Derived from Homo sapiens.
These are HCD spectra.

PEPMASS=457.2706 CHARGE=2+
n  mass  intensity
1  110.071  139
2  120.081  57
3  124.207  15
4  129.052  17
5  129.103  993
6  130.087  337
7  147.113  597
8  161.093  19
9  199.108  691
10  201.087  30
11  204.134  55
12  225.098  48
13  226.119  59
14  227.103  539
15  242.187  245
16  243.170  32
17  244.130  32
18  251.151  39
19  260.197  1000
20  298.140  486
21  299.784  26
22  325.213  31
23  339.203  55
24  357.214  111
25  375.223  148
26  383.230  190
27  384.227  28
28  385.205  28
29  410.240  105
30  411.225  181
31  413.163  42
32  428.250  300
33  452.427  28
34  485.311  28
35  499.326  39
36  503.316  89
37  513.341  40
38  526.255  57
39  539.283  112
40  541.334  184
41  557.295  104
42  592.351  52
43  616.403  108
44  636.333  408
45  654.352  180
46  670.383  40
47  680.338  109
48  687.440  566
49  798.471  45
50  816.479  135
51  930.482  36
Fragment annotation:
147.113 → y(1)+
260.197 → y(2)+
375.223 → y(3)+
503.316 → y(4)+
616.403 → y(5)+
687.440 → y(6)+
816.479 → y(7)+
227.103 → b(2)+
298.140 → b(3)+
411.225 → b(4)+
654.352 → b(6)+
129.103 → y(1)-H2O+
130.087 → y(1)-NH3+
242.187 → y(2)-H2O+
243.170 → y(2)-NH3+
357.214 → y(3)-H2O+
485.311 → y(4)-H2O+
798.471 → y(7)-H2O+
636.333 → b(6)-H2O+
199.108 → a(2)+
383.230 → a(4)+
201.087 → EA internal
244.130 → KD internal
428.250 → ALKD internal
Leading candidate: PEALKDIK
P(correct): 0.99
Modifications: none | Formula: C41H72N10O13 | Mass error: -1.5 ppm | Intensity explained: 83% | Bond coverage: 7 of 7 | Protein: Isoleucine--tRNA ligase, cytoplasmic (IARS1, P41252) | Position in protein: 857-864 | Taxon: Homo sapiens | Measured neutral mass: 912.527 Da | Order not fixed by the main ion series: none